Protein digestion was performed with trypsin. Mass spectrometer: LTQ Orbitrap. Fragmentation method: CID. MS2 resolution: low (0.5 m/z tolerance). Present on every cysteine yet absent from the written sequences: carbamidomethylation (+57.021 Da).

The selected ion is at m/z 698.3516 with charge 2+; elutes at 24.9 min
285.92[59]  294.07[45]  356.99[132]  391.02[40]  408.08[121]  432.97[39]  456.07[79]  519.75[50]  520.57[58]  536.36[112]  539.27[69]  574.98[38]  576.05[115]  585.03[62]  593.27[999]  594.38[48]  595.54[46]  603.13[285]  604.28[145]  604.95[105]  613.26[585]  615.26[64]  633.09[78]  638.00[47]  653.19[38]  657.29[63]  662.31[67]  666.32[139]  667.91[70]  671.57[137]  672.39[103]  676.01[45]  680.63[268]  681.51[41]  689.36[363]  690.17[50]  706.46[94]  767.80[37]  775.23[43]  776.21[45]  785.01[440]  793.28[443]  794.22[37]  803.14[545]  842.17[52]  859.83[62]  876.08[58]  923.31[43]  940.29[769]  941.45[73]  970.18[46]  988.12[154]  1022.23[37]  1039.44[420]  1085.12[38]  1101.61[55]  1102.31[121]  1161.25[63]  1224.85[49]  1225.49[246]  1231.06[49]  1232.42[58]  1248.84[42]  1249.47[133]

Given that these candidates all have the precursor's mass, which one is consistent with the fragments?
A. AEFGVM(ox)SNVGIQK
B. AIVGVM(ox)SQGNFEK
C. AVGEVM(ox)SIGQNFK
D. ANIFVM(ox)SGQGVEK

(C)

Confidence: 99%
Peak identities: y2 = 294.07, b4 = 356.99, y3-NH3 = 391.02, y3 = 408.08, b5 = 456.07, y5 = 593.27, y5 isotope = 594.38, b6 = 603.13, b6 isotope = 604.28, y11(2+) = 613.26, precursor-H2O(2+) = 689.36, y6 = 706.46, y7-NH3 = 776.21, y7 = 793.28, y7 isotope = 794.22, b8 = 803.14, y8-NH3 = 923.31, y8 = 940.29, y8 isotope = 941.45, y9 = 1039.44, b11 = 1102.31, y11 = 1225.49, b12-NH3 = 1232.42, b12 = 1249.47